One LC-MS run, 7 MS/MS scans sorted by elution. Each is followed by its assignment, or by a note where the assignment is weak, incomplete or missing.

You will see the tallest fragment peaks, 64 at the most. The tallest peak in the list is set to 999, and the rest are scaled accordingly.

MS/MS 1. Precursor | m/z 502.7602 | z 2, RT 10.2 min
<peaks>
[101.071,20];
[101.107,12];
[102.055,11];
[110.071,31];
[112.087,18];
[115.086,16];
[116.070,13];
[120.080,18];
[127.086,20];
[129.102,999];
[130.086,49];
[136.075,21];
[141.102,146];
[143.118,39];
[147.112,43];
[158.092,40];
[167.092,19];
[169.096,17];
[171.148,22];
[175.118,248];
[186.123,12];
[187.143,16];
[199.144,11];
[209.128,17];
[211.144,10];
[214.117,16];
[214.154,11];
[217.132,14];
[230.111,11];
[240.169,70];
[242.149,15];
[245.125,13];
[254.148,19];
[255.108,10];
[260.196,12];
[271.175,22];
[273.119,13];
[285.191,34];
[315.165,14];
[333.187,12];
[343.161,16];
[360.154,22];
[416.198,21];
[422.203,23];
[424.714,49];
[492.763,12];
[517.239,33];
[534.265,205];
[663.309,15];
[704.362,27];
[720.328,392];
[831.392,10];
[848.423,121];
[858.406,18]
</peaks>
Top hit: [Carbamidomethyl]-VKGEPFDR (85%)
Modified residues: carbamidomethylation on the N-terminus
What each peak is: 101.11 immonium K | 102.06 immonium E | 112.09 immonium R-NH3 | 120.08 immonium F | 129.10 a1 | 158.09 y1-NH3 | 175.12 y1 | 186.12 int. KG | 217.13 int. PF-CO | 245.13 int. PF | 273.12 y2-NH3 | 285.19 b2 | 315.17 int. KGE | 360.15 int. PFD | 416.20 y7-NH3++ | 424.71 y7++ | 517.24 y4-NH3 | 534.27 y4 | 663.31 y5 | 720.33 y6 | 831.39 y7-NH3 | 848.42 y7

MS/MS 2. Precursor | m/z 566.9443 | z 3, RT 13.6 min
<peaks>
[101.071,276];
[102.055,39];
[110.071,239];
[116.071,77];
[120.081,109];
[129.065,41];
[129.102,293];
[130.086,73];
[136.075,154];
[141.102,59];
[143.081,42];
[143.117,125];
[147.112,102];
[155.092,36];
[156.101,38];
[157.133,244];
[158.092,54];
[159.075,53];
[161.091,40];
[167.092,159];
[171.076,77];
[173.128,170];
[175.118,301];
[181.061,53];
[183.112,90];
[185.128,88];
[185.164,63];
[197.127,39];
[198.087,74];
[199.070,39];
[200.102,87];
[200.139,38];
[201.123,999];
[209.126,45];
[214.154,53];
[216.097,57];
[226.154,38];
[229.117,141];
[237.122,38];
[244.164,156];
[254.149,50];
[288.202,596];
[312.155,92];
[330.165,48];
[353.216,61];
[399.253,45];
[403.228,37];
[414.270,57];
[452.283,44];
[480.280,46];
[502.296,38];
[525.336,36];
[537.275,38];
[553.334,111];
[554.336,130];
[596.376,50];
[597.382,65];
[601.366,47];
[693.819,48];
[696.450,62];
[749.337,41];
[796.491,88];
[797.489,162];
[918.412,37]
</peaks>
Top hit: ALQSGASEC[Carbamidomethyl]H[Carbamidomethyl]VVDLR (65%)
What each peak is: 101.07 immonium Q | 102.06 immonium E | 110.07 immonium H | 157.13 a2 | 158.09 y1-NH3 | 175.12 y1 | 185.13 b2 | 198.09 int. SGA-H2O | 216.10 int. SGA | 288.20 y2 | 403.23 y3 | 502.30 y4 | 601.37 y5 | 693.82 y12++ | 749.34 y13-NH3++

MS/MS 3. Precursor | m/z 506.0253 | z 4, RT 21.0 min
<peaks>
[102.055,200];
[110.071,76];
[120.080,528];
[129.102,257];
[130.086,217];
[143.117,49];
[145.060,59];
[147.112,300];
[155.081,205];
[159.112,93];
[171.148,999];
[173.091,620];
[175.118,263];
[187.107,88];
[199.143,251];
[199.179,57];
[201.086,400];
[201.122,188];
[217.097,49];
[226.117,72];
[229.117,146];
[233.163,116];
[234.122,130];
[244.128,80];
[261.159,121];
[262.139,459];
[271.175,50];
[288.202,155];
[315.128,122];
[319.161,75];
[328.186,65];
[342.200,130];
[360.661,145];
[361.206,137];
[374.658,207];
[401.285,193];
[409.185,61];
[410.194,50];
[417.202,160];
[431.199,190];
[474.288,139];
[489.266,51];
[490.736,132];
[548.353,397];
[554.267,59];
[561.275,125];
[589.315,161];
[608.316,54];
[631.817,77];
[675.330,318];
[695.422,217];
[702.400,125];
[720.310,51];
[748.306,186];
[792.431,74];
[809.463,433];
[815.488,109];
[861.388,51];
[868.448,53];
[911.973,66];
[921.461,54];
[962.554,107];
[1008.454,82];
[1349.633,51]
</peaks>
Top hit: VVSGGTHNH[Carbamidomethyl]LFLLDLVDK (35%); VVSGGTH[Carbamidomethyl]NHLFLLDLVDK (35%)
The peaks do not settle the modification site.
What each peak is (top candidate): 110.07 immonium H | 120.08 immonium F | 129.10 y1-H2O | 130.09 y1-NH3 | 147.11 y1 | 171.15 a2 | 199.14 b2 | 244.13 y2-H2O | 262.14 y2 | 328.19 int. DLV | 342.20 int. LLD | 361.21 y3 | 474.29 y4 | 489.27 int. FLLD | 589.32 y5 | 608.32 y16+++ | 702.40 y6 | 815.49 y7 | 868.45 y15++ | 911.97 y16++ | 962.55 y8

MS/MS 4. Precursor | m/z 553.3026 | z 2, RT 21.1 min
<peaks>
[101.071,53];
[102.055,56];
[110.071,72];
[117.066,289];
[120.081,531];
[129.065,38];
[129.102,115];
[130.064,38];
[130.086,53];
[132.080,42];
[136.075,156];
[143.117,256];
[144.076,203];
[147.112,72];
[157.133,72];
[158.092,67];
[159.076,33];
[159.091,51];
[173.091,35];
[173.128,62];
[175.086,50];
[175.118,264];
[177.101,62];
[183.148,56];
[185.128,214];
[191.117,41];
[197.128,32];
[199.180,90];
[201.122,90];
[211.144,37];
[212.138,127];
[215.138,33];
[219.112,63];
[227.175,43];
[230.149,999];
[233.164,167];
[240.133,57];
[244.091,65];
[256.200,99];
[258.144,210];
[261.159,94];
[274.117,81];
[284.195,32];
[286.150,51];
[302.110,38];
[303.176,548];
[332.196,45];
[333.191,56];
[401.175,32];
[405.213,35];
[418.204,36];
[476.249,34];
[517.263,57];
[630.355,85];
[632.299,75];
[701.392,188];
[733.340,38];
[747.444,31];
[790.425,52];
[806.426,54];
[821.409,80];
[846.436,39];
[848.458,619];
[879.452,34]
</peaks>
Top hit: [Carbamidomethyl]-SIFALVDQR (70%)
What each peak is: 101.07 immonium Q | 117.07 a1 | 120.08 immonium F | 157.13 int. AL-CO | 158.09 y1-NH3 | 175.12 y1 | 185.13 int. AL | 191.12 int. FA-CO | 219.11 int. FA | 230.15 a2 | 233.16 int. IF-CO | 240.13 b2-H2O | 244.09 int. DQ | 258.14 b2 | 261.16 int. IF | 284.20 int. ALV | 286.15 y2-NH3 | 303.18 y2 | 332.20 int. IFA | 401.18 y3-NH3 | 405.21 b3 | 418.20 y3 | 476.25 b4 | 630.36 y5 | 701.39 y6 | 848.46 y7

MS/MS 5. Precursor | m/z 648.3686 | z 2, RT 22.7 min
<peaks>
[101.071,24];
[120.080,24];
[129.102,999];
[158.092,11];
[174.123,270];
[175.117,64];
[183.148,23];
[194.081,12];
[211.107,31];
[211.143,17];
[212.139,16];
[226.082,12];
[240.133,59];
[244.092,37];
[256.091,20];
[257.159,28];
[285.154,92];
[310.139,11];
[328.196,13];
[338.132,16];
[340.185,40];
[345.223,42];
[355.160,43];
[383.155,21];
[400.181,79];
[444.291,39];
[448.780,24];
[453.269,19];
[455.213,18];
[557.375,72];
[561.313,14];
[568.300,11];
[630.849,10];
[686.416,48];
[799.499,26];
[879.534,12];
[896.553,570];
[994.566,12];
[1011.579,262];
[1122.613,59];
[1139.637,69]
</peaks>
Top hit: [Carbamidomethyl]-VQDPLEIVGLR (85%)
Modified residues: carbamidomethylation on the N-terminus
What each peak is: 101.07 immonium Q | 129.10 a1 | 158.09 y1-NH3 | 175.12 y1 | 183.15 int. PL-CO | 211.14 int. PL | 244.09 int. QD | 257.16 a2 | 285.15 b2 | 328.20 y3-NH3 | 340.19 int. PLE | 345.22 y3 | 383.16 b3-NH3 | 400.18 b3 | 444.29 y4 | 448.78 y8++ | 453.27 int. PLEI | 455.21 int. DPLE | 557.38 y5 | 561.31 y10-H2O++ | 686.42 y6 | 799.50 y7 | 879.53 y8-NH3 | 896.55 y8 | 1011.58 y9 | 1122.61 y10-NH3 | 1139.64 y10

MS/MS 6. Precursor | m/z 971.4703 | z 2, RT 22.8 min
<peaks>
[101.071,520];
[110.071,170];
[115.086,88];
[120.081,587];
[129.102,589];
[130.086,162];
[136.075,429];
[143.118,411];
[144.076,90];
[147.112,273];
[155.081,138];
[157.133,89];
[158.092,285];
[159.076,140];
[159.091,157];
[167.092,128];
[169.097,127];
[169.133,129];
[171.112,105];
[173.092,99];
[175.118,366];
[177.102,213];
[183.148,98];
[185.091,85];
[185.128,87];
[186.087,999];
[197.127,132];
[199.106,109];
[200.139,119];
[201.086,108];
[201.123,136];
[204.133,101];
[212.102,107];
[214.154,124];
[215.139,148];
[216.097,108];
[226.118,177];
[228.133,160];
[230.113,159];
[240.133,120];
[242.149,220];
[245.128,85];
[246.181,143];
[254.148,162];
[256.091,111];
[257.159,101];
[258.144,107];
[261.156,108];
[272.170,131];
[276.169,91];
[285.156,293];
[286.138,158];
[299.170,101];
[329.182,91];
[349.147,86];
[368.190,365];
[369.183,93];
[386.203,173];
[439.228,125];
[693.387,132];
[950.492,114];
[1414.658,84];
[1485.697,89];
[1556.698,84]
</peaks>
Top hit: [Carbamidomethyl]-AGVTAADYDAAWNSFVVK (75%)
What each peak is: 101.07 a1 | 120.08 immonium F | 129.10 y1-H2O | 130.09 y1-NH3 | 136.08 immonium Y | 147.11 y1 | 155.08 int. TA-H2O | 158.09 a2 | 159.09 immonium W | 173.09 int. TA | 186.09 b2 | 201.12 int. VT | 240.13 int. GVT-H2O | 246.18 y2 | 257.16 a3 | 258.14 int. GVT | 285.16 b3 | 329.18 int. GVTA | 349.15 int. NSF | 368.19 b4-H2O | 386.20 b4 | 439.23 b5-H2O | 693.39 y6 | 1414.66 y12 | 1485.70 y13

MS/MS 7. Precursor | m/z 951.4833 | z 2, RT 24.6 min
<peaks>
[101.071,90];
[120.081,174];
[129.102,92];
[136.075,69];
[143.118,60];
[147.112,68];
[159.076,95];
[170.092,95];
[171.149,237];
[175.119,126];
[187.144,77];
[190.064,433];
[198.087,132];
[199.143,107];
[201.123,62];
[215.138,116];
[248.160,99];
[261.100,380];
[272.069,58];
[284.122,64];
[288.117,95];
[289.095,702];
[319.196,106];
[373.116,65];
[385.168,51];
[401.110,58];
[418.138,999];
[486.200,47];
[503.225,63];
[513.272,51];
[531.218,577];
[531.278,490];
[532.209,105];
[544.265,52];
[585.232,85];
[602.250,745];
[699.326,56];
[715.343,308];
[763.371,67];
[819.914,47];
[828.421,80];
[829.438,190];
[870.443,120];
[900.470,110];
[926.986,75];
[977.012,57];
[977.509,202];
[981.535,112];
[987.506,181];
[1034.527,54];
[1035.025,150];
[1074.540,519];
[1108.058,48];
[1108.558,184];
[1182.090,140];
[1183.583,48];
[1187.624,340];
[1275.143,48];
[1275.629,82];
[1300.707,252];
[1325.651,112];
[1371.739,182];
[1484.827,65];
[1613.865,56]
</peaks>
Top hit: [Carbamidomethyl]-C[Carbamidomethyl]AELALLSSALNAPDATK (70%)
What each peak is: 129.10 y1-H2O | 147.11 y1 | 159.08 int. SA | 190.06 a1 | 201.12 int. LS | 248.16 y2 | 261.10 a2 | 284.12 int. APD | 288.12 int. DAT | 289.10 b2 | 319.20 y3 | 385.17 int. PDAT | 418.14 b3 | 503.23 a4 | 531.22 b4 | 531.28 y5 | 602.25 b5 | 699.33 y7-NH3 | 715.34 b6 | 828.42 b7 | 829.44 y8 | 900.47 y9 | 987.51 y10 | 1074.54 y11 | 1187.62 y12 | 1300.71 y13 | 1371.74 y14 | 1484.83 y15 | 1613.87 y16

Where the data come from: Proteolysis: trypsin. Fragmentation was carried out by HCD, with Q Exactive HF as the instrument.